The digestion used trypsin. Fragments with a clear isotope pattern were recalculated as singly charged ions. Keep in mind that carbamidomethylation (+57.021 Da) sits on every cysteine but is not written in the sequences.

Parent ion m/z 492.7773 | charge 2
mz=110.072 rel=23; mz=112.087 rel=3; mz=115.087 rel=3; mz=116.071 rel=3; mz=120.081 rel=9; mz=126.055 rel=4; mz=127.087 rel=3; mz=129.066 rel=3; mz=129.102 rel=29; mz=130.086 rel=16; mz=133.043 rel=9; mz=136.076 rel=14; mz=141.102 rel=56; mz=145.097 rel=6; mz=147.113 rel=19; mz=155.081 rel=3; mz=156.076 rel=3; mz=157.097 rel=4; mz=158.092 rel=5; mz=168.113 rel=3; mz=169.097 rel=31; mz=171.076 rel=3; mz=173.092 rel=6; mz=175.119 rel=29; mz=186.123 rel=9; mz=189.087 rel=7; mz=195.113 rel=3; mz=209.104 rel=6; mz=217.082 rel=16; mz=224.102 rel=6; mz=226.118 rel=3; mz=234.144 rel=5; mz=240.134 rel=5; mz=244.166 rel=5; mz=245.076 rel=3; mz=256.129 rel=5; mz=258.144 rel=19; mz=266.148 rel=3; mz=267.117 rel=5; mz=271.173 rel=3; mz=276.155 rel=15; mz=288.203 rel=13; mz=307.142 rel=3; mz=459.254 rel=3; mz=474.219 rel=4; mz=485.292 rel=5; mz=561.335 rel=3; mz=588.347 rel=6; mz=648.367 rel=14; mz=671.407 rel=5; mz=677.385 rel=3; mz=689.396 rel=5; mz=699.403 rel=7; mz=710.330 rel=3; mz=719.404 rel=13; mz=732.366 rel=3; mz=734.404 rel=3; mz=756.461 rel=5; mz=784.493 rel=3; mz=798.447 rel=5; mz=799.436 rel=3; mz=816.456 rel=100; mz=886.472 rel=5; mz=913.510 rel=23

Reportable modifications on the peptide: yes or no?
No, nothing to report.

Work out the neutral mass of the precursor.
Neutral mass = 2 × (m/z − 1.00728) = 983.540 Da.

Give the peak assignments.
175.12 (y1 +R), 561.34 (y5), 648.37 (y6 +S), 719.40 (y7 +A), 816.46 (y8 +P), 913.51 (y9 +P), 169.10 (b2 +AP), 266.15 (b3 +P), 158.09 (y1-NH3), 798.45 (y8-H2O), 799.44 (y8-NH3), 141.10 (a2), 195.11 (int(PP)), 256.13 (int(PAS)), 112.09 (R-NH3 immonium)

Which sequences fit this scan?
1) APPASSVVTR [0.99]

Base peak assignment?
m/z: 816.456 | Ion: y8 | Description: the last 8 residues (PASSVVTR), charge 1+